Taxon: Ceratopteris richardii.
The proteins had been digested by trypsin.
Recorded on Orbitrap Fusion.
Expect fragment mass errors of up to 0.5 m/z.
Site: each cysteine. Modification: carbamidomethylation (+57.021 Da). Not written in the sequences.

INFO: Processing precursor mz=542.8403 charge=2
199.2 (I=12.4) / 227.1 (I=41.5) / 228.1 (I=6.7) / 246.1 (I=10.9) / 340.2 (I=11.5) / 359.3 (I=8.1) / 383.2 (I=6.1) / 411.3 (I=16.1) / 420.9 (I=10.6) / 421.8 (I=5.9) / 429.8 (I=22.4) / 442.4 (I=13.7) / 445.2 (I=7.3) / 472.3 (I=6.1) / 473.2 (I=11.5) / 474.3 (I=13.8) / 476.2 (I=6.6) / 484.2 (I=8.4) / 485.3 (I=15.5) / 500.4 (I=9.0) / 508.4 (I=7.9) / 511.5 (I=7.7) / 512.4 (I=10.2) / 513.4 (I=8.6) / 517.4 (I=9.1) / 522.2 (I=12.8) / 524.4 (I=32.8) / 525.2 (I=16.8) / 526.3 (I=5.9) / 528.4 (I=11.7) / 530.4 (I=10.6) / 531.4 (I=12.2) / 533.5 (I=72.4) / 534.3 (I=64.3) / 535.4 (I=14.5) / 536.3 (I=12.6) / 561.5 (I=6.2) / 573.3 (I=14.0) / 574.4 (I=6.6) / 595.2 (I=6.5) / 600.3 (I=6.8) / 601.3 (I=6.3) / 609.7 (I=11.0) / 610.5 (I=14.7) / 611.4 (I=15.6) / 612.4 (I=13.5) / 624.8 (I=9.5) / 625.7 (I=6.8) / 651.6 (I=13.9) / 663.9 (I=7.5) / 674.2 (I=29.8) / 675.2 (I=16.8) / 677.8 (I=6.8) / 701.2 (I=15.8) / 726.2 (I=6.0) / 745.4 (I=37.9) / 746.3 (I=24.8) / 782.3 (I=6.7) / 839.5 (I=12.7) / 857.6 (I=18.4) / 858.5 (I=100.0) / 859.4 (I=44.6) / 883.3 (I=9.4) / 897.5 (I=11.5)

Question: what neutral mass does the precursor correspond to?
From (m/z − 1.00728) × 2 we get 1083.666 Da.

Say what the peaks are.
246.1  y2 +AR
359.3  y3 +L
573.3  y5 +DV
674.2  y6 +T
745.4  y7 +A
858.5  y8 +I
429.8  y8 2+
227.1  b2 +IL
340.2  b3 +I
411.3  b4 +A
512.4  b5 +T
839.5  b8 +DVL
383.2  a4
533.5  parent-H2O 2+
574.4  y5 M+1
675.2  y6 M+1
859.4  y8 M+1

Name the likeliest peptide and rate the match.
ILIATDVLAR (high, 99%)

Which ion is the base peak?
At m/z 858.5 the ion is y8, which denotes the last 8 residues (IATDVLAR), charge 1+.

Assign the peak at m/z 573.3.
Peak at m/z 573.3, assigned y5: the last 5 residues (DVLAR), charge 1+.

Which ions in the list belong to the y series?
y2, y3, y5, y6, y7 and y8.